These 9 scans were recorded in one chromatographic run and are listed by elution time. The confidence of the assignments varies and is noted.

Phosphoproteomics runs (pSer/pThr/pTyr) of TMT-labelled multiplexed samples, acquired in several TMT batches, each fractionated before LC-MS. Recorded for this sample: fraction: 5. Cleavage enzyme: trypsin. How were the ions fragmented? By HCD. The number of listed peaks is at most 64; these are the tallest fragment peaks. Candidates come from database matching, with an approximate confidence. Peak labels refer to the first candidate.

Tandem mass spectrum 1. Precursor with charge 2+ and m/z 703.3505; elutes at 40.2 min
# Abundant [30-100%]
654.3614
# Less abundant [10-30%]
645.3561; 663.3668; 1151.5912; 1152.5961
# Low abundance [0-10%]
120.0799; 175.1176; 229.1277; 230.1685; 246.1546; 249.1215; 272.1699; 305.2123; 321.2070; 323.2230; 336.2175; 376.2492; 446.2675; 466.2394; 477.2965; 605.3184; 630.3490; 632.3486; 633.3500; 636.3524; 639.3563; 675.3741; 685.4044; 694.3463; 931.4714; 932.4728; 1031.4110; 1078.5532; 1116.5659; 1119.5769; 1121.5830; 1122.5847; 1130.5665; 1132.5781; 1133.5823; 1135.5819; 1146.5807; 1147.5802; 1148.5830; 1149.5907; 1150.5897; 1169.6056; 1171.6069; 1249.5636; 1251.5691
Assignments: 175.1176 = y1, 246.1546 = y2, 446.2675 = y4, 675.3741 = y6, 376.2492 = b1, 477.2965 = b2, 229.1277 = y2-NH3, 932.4728 = y9-H3PO4, 633.3500 = b4-H3PO4, 654.3614 = precursor-H3PO4++, 694.3463 = precursor-H2O++, 305.2123 = intact tag
Ranked matches:
* (tmtpro)-ATSS(ph)TQSLAR (possible)
* (tmtpro)-ATS(ph)STQSLAR (unlikely)

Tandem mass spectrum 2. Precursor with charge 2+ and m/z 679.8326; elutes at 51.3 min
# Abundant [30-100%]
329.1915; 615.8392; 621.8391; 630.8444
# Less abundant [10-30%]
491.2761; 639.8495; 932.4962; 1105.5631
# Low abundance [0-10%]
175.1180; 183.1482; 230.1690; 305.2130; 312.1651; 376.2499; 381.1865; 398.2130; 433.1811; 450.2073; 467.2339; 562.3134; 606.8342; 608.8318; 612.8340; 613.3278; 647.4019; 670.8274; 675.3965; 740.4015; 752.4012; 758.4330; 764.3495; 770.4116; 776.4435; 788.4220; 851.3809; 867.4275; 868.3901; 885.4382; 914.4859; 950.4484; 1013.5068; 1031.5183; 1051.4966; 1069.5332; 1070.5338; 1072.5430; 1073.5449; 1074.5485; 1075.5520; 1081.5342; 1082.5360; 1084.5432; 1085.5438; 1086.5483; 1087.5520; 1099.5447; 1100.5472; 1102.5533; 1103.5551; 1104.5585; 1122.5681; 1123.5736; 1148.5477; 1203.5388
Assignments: 175.1180 = y1, 329.1915 = y3, 868.3901 = y8, 376.2499 = b1, 491.2761 = b2, 562.3134 = b3, 675.3965 = b4, 776.4435 = b5, 312.1651 = y3-NH3, 398.2130 = y4-H3PO4, 770.4116 = y8-H3PO4, 885.4382 = y9-H3PO4, 758.4330 = b5-H2O, 932.4962 = b7-H3PO4, 647.4019 = a4, 630.8444 = precursor-H3PO4++, 670.8274 = precursor-H2O++, 305.2130 = intact tag
Ranked matches:
* (tmtpro)-ADALTSS(ph)PGR (confident)
Precursor mass error: -4.2 ppm

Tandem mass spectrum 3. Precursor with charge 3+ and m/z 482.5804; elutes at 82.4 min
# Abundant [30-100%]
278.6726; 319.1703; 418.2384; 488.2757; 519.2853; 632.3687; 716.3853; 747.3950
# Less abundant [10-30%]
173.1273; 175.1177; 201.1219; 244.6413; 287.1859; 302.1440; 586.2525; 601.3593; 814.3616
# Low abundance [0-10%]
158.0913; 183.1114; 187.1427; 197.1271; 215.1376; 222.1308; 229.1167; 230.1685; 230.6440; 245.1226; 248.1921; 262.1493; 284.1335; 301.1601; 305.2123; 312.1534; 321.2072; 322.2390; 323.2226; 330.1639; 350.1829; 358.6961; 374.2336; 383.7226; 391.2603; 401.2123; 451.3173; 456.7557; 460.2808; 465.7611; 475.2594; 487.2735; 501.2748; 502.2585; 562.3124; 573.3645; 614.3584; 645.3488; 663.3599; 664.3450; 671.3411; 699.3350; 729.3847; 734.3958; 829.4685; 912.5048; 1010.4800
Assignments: 175.1177 = y1, 262.1493 = y2, 319.1703 = y3, 418.2384 = y4, 519.2853 = y5, 632.3687 = y6, 747.3950 = y7, 586.2525 = b2, 699.3350 = b3, 814.3616 = b4, 158.0913 = y1-NH3, 245.1226 = y2-NH3, 301.1601 = y3-H2O, 302.1440 = y3-NH3, 401.2123 = y4-NH3, 501.2748 = y5-H2O, 502.2585 = y5-NH3, 614.3584 = y6-H2O, 729.3847 = y7-H2O, 488.2757 = b2-H3PO4, 601.3593 = b3-H3PO4, 716.3853 = b4-H3PO4, 829.4685 = b5-H3PO4, 1010.4800 = b6-H2O, 671.3411 = a3, 173.1273 = TV-CO internal, 183.1114 = TV-H2O internal, 187.1427 = IT-CO internal, 197.1271 = IT-H2O internal, 201.1219 = TV internal, 215.1376 = IT internal, 229.1167 = LD internal, 312.1534 = DIT-H2O internal, 330.1639 = DIT internal, 305.2123 = intact tag
Ranked matches:
* (tmtpro)-S(ph)NLDITVGSR (confident)
Precursor mass error: -3.7 ppm

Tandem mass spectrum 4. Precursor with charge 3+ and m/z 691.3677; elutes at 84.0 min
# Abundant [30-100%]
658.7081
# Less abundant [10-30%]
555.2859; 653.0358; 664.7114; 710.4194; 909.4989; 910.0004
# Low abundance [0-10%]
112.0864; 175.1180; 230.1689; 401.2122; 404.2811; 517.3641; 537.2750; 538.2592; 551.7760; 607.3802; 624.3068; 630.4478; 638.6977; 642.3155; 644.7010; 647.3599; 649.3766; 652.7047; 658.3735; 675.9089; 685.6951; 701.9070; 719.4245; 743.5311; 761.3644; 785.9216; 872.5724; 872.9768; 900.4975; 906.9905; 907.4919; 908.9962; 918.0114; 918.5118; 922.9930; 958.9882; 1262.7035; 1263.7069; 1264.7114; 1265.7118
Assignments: 175.1180 = y1, 401.2122 = y3, 555.2859 = y5, 404.2811 = b1, 517.3641 = b2, 630.4478 = b3, 743.5311 = b4, 872.5724 = b5, 607.3802 = b8++, 675.9089 = b9++, 537.2750 = y5-H2O, 538.2592 = y5-NH3, 624.3068 = y6-H3PO4, 761.3644 = y7-H3PO4, 551.7760 = y10-H3PO4++, 785.9216 = y14-H3PO4++, 710.4194 = b10-H3PO4++, 900.4975 = b14-H3PO4++, 658.7081 = precursor-H3PO4+++, 685.6951 = precursor-NH3+++, 112.0864 = imm R-NH3
Ranked matches:
* (tmtpro)-VLLLEANRHS(ph)PGPER (confident)
Precursor mass error: -4.2 ppm

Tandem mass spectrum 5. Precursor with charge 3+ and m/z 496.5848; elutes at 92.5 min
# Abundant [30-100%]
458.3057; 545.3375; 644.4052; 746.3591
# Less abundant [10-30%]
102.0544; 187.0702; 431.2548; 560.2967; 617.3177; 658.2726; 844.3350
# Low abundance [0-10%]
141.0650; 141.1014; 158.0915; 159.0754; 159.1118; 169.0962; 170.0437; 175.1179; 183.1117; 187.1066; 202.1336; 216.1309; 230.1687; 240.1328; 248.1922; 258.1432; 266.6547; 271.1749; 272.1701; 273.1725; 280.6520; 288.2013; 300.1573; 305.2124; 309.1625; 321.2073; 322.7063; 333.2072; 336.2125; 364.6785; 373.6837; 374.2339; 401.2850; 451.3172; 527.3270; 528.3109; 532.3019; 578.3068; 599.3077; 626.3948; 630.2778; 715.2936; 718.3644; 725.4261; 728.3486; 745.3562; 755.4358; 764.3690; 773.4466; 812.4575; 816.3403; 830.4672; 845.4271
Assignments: 175.1179 = y1, 288.2013 = y2, 401.2850 = y3, 458.3057 = y4, 545.3375 = y5, 273.1725 = y5++, 644.4052 = y6, 322.7063 = y6++, 773.4466 = y7, 830.4672 = y8, 658.2726 = b3, 715.2936 = b4, 844.3350 = b5, 158.0915 = y1-NH3, 271.1749 = y2-NH3, 527.3270 = y5-H2O, 528.3109 = y5-NH3, 626.3948 = y6-H2O, 755.4358 = y7-H2O, 812.4575 = y8-H2O, 431.2548 = b2-H3PO4, 560.2967 = b3-H3PO4, 617.3177 = b4-H3PO4, 746.3591 = b5-H3PO4, 845.4271 = b6-H3PO4, 630.2778 = a3, 816.3403 = a5, 159.0754 = GE-CO internal, 159.1118 = VS-CO internal, 169.0962 = VS-H2O internal, 187.0702 = GE internal, 187.1066 = VS internal, 240.1328 = SGL-H2O internal, 258.1432 = SGL internal, 102.0544 = imm E, 305.2124 = intact tag
Ranked matches:
* (tmtpro)-S(ph)GEGEVSGLLR (confident)
Precursor mass error: -1.9 ppm

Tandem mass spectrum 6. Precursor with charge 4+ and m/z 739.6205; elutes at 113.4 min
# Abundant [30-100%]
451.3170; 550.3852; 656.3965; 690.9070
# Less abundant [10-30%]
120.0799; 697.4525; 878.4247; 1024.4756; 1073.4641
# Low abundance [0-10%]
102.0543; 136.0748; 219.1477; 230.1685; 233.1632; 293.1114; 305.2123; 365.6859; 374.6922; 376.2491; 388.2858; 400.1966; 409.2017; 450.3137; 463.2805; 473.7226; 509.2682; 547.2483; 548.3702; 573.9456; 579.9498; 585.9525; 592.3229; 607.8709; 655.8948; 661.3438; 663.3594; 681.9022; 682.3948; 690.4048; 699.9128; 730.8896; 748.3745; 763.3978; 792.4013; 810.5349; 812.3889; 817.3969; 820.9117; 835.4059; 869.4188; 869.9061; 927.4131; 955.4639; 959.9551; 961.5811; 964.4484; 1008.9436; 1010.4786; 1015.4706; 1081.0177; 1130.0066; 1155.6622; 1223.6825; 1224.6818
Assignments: 451.3170 = y1, 550.3852 = y2, 697.4525 = y3, 810.5349 = y4, 376.2491 = b1, 463.2805 = b2, 592.3229 = b3, 812.3889 = b9++, 869.9061 = b10++, 927.4131 = b11++, 1008.9436 = b12++, 1073.4641 = b13++, 1130.0066 = b14++, 661.3438 = b4-H3PO4, 748.3745 = b5-H3PO4, 835.4059 = b6-H3PO4, 964.4484 = b7-H3PO4, 763.3978 = b9-H3PO4++, 820.9117 = b10-H3PO4++, 878.4247 = b11-H3PO4++, 959.9551 = b12-H3PO4++, 1024.4756 = b13-H3PO4++, 1081.0177 = b14-H3PO4++, 293.1114 = YE internal, 663.3594 = K(tmtpro)DD internal, 792.4013 = EK(tmtpro)DD internal, 102.0543 = imm E, 120.0799 = imm F, 136.0748 = imm Y, 305.2123 = intact tag
Ranked matches:
* (tmtpro)-ASES(ph)SSEEK(tmtpro)DDYEIFVK(tmtpro) (likely)
* (tmtpro)-ASESS(ph)SEEK(tmtpro)DDYEIFVK(tmtpro) (unlikely)

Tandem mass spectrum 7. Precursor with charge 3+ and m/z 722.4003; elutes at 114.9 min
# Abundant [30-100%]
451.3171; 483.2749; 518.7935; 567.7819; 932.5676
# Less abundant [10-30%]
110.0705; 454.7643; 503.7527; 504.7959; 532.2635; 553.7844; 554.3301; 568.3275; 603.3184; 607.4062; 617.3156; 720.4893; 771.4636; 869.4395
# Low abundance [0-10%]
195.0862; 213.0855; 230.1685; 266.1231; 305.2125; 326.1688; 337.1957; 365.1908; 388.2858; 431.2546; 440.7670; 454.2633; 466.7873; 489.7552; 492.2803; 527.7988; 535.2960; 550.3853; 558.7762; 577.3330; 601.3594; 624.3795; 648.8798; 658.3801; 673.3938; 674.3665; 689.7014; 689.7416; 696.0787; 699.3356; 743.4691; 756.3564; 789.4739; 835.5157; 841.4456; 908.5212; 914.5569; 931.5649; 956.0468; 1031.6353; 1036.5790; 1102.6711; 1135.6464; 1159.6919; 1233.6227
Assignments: 451.3171 = y1, 550.3853 = y2, 607.4062 = y3, 720.4893 = y4, 835.5157 = y5, 932.5676 = y6, 466.7873 = y6++, 1031.6353 = y7, 1102.6711 = y8, 1159.6919 = y9, 648.8798 = y10++, 699.3356 = b4, 756.3564 = b5, 869.4395 = b6, 503.7527 = b7++, 532.2635 = b8++, 567.7819 = b9++, 1233.6227 = b10, 617.3156 = b10++, 914.5569 = y6-H2O, 431.2546 = b2-H3PO4, 601.3594 = b4-H3PO4, 658.3801 = b5-H3PO4, 771.4636 = b6-H3PO4, 908.5212 = b7-H3PO4, 454.7643 = b7-H3PO4++, 483.2749 = b8-H3PO4++, 1036.5790 = b9-H3PO4, 518.7935 = b9-H3PO4++, 558.7762 = b9-H2O++, 1135.6464 = b10-H3PO4, 568.3275 = b10-H3PO4++, 674.3665 = b12-H3PO4++, 841.4456 = a6, 689.7416 = precursor-H3PO4+++, 195.0862 = HG internal, 213.0855 = PD internal, 266.1231 = HGA internal, 326.1688 = PDI internal, 365.1908 = GLHG internal, 110.0705 = imm H, 305.2125 = intact tag
Ranked matches:
* (tmtpro)-GS(ph)GLGLHGAVPDIGVK(tmtpro) (probable)
Precursor mass error: -5.2 ppm

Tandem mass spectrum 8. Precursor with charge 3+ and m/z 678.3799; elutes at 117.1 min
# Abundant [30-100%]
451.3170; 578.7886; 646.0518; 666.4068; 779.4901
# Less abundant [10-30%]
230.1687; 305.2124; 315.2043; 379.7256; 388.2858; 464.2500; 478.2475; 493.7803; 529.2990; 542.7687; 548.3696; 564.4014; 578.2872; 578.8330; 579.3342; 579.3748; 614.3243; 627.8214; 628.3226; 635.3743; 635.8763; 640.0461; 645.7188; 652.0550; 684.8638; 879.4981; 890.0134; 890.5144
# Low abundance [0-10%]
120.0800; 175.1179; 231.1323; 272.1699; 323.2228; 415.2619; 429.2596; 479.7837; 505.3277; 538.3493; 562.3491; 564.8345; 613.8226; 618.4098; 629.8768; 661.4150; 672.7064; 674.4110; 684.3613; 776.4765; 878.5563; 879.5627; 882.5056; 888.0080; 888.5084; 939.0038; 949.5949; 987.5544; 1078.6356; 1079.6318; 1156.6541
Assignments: 451.3170 = y1, 579.3748 = y2, 666.4068 = y3, 779.4901 = y4, 878.5563 = y5, 949.5949 = y6, 1078.6356 = y7, 478.2475 = b5++, 542.7687 = b6++, 578.2872 = b7++, 627.8214 = b8++, 684.3613 = b9++, 562.3491 = y2-NH3, 315.2043 = b3-H3PO4++, 379.7256 = b4-H3PO4++, 429.2596 = b5-H3PO4++, 493.7803 = b6-H3PO4++, 529.2990 = b7-H3PO4++, 1156.6541 = b8-H3PO4, 578.8330 = b8-H3PO4++, 635.3743 = b9-H3PO4++, 645.7188 = precursor-H3PO4+++, 672.7064 = precursor-NH3+++, 305.2124 = intact tag, 578.7886 = b7++ iso1, 579.3342 = b8-H3PO4++ iso1, 628.3226 = b8++ iso1, 635.8763 = b9-H3PO4++ iso1, 879.5627 = y5 iso1, 1079.6318 = y7 iso1
Ranked matches:
* (tmtpro)-RVS(ph)EVEAVLSQK(tmtpro) (confident)
Precursor mass error: -1.8 ppm

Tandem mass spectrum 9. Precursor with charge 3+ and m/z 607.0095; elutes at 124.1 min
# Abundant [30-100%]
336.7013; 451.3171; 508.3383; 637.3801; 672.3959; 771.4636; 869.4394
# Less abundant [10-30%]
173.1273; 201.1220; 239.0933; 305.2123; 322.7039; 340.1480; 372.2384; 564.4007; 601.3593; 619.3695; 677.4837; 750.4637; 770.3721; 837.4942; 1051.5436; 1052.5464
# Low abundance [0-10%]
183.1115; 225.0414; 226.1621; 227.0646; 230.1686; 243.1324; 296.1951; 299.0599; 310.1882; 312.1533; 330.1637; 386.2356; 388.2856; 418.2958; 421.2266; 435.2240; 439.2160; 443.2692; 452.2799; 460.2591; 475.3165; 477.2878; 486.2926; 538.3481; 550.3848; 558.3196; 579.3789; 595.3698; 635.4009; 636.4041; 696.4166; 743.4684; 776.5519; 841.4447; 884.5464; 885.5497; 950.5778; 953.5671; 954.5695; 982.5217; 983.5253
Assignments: 451.3171 = y1, 226.1621 = y1++, 508.3383 = y2, 637.3801 = y3, 750.4637 = y4, 837.4942 = y5, 950.5778 = y6, 418.2958 = b1, 475.3165 = b2, 770.3721 = b5, 869.4394 = b6, 982.5217 = b7, 619.3695 = y3-H2O, 310.1882 = y3-H2O++, 601.3593 = b4-H3PO4, 672.3959 = b5-H3PO4, 771.4636 = b6-H3PO4, 884.5464 = b7-H3PO4, 1051.5436 = b8-H2O, 841.4447 = a6, 173.1273 = IS-CO internal, 183.1115 = IS-H2O internal, 201.1220 = IS internal, 243.1324 = LE internal, 312.1533 = SLE-H2O internal, 330.1637 = SLE internal, 305.2123 = intact tag, 983.5253 = b7 iso1, 1052.5464 = b8-H2O iso1
Ranked matches:
* (tmtpro)-LGGS(ph)AVISLEGK(tmtpro) (confident)
Precursor mass error: -4.5 ppm